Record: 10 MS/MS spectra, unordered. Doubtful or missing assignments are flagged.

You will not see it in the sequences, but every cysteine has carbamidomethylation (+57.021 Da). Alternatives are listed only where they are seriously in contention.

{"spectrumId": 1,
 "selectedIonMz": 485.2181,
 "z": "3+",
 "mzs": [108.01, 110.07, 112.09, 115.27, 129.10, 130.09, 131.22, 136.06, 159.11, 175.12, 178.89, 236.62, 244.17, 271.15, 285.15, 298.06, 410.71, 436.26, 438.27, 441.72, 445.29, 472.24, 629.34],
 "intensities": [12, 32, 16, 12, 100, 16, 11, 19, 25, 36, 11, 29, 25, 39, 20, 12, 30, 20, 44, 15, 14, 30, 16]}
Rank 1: unidentified
Observed mass: 1452.632 Da

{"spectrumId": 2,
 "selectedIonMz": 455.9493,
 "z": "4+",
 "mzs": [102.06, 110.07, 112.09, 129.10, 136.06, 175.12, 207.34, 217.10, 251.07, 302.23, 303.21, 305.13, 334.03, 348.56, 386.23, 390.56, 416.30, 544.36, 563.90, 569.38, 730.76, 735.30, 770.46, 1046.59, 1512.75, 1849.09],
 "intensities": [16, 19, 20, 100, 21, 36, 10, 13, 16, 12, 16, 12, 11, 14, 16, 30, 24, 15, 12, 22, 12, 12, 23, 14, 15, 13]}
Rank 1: not identified
Observed mass: 1819.768 Da

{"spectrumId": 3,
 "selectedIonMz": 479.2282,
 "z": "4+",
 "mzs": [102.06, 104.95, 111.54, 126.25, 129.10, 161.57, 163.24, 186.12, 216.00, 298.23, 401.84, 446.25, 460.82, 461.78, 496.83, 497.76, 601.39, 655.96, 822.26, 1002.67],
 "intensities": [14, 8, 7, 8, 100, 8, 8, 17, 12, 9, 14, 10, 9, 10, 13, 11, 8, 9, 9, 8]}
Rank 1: not identified
Observed mass: 1912.884 Da

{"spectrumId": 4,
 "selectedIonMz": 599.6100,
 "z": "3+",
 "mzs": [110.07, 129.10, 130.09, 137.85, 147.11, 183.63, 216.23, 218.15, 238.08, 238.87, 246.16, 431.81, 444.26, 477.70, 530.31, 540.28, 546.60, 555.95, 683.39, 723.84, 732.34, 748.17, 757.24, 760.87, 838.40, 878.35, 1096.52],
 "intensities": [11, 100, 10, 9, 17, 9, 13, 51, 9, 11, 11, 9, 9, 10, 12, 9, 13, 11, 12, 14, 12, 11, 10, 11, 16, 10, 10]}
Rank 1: unknown
Observed mass: 1795.808 Da

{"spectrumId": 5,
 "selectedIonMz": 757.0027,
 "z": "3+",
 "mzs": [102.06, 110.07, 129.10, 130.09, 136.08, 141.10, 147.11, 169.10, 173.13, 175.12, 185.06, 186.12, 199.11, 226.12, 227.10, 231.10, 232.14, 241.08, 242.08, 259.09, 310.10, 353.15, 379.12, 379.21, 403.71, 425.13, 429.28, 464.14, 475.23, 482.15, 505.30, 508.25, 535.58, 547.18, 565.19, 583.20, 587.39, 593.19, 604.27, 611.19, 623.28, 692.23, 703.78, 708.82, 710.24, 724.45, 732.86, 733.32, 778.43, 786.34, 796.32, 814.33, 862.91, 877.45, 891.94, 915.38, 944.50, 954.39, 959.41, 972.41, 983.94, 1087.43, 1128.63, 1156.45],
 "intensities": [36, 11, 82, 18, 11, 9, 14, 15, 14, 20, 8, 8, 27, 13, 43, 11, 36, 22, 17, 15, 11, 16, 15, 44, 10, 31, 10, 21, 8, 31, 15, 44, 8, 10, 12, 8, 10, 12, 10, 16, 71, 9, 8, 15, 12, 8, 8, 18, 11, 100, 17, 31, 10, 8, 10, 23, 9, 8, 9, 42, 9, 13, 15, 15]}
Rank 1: no confident match
Observed mass: 2267.986 Da

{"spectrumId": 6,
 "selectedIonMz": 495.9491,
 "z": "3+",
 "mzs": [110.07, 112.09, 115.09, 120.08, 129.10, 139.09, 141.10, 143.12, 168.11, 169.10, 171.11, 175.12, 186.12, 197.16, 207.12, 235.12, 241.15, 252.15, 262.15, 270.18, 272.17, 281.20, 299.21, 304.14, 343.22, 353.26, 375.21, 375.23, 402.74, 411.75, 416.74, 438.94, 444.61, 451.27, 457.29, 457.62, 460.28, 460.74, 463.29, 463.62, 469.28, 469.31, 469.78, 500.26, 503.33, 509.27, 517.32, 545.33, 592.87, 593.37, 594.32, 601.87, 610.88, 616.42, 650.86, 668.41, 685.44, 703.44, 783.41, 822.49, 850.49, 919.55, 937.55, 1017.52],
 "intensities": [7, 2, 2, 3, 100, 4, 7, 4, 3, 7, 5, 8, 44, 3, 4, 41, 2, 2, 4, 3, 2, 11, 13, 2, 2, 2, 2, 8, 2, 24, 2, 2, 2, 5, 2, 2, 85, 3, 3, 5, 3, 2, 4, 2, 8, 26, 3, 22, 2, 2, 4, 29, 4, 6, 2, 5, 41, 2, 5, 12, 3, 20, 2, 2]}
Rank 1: GKIGLPHS[Phospho]IKLSR
Reliability: firm, 99%
Formula: C63H113N20O19P | Calculated mass: 1484.8228 Da | Observed mass: 1484.825 Da
Fragment annotation: 460.28 y(8)-H3PO4++, 186.12 b(2), 235.12 int PH, 601.87 y(11)-H3PO4++, 509.27 y(8)++, 411.75 y(7)-H3PO4++, 545.33 y(10)-H3PO4++, 919.55 y(8)-H3PO4, 299.21 b(3), 822.49 y(7)-H3PO4, 281.20 b(3)-H2O, 375.23 y(3), 503.33 y(4), 175.12 y(1), 141.10 b(3)-H2O++, 169.10 b(2)-NH3, 110.07 immonium H, 616.42 y(5), 171.11 int IG, 783.41 y(6), 143.12 int IG-CO, 594.32 y(10)++, 207.12 int PH-CO, 262.15 y(2), 460.74 y(7)++, 168.11 b(2)-H2O, 463.29 parent-H3PO4+++, 469.31 b(5), 650.86 y(11)++, 1017.52 y(8), 500.26 y(8)-H2O++, 112.09 immonium R-NH3

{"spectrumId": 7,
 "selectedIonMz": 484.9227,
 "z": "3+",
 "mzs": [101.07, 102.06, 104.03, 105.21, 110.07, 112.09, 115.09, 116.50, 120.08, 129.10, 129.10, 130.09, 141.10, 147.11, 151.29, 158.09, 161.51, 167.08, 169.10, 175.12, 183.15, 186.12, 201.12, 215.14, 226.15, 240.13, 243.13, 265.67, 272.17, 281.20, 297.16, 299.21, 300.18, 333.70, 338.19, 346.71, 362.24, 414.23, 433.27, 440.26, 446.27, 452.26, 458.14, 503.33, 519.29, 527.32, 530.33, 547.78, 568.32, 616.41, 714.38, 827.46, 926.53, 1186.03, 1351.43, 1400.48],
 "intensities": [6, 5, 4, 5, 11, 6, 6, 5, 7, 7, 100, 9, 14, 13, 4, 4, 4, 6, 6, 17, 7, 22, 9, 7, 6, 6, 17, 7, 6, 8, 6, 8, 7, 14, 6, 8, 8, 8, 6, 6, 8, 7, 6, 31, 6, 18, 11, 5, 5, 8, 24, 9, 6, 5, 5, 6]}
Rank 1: no confident match
Observed mass: 1451.746 Da

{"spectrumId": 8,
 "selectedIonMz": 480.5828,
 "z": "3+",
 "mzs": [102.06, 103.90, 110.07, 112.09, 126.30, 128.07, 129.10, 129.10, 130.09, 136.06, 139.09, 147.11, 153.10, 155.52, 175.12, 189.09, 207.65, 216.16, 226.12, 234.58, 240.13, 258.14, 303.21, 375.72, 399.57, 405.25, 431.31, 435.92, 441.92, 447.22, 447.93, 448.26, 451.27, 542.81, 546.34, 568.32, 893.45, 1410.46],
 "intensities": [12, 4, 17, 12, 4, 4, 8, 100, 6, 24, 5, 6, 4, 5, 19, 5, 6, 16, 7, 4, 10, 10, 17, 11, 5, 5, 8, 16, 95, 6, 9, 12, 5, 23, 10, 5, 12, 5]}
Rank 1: no reliable match
Observed mass: 1438.727 Da

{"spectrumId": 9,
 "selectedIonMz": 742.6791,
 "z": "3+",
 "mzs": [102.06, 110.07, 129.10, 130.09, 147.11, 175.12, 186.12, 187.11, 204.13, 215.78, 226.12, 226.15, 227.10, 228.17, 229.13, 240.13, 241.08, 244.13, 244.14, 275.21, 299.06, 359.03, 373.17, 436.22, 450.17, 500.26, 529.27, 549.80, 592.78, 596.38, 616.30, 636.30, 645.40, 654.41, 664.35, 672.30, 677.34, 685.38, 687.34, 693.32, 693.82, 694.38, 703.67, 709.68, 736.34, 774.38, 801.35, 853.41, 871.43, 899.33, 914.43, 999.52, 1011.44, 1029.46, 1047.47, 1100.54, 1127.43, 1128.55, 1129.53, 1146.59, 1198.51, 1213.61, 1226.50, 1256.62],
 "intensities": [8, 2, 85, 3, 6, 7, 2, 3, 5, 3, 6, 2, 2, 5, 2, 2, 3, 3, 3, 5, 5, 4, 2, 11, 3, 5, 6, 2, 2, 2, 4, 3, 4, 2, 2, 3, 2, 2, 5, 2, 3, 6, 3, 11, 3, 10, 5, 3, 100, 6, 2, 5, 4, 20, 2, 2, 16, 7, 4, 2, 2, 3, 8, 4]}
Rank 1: no peptide assigned
Observed mass: 2225.015 Da

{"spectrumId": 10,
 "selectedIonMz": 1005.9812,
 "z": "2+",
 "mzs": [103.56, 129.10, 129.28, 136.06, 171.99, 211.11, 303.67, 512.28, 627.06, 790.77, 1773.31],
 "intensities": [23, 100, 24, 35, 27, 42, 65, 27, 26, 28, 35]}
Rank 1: unassigned
Observed mass: 2009.948 Da

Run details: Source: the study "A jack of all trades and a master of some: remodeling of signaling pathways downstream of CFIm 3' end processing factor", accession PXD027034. The sample was taken from Homo sapiens. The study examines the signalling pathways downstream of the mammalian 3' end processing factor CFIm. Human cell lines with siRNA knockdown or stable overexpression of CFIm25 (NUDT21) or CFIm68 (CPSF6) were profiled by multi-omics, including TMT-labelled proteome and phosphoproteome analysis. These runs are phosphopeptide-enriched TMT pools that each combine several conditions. The data come from Q Exactive HF.